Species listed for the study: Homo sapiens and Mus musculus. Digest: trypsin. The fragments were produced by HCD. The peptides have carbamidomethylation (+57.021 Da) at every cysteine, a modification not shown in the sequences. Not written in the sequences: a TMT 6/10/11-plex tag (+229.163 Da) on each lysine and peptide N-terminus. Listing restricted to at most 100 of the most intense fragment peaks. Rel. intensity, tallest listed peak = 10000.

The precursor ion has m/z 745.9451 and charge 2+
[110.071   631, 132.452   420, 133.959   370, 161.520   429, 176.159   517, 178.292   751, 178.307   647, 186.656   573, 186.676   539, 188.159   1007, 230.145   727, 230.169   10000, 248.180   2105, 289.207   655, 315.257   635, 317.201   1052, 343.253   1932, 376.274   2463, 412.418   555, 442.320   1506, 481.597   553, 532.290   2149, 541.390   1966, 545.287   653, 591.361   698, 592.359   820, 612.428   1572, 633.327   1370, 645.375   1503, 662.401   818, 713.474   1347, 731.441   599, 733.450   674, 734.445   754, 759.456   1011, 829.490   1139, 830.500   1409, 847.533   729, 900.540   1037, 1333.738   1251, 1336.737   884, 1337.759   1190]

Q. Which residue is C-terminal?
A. It is lysine (K).

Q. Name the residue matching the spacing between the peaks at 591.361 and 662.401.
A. They sit 71.040 apart, and that matches alanine (A) (residue mass 71.037).

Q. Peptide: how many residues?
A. The peptide has 10 residues.

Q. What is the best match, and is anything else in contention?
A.
1. SSQLLAASQK, probability 90%

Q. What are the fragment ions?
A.
230.17  whole tag
289.21  a1
317.20  b1
376.27  y1
532.29  b3
591.36  y3
645.38  b4
662.40  y4
829.49  b6
900.54  b7

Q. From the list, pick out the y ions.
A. y1, y3 and y4.

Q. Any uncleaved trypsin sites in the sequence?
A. None were missed.

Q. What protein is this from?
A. Chromodomain Y-like protein (Cdyl, Q9WTK2, Mus musculus), residues 158 to 167.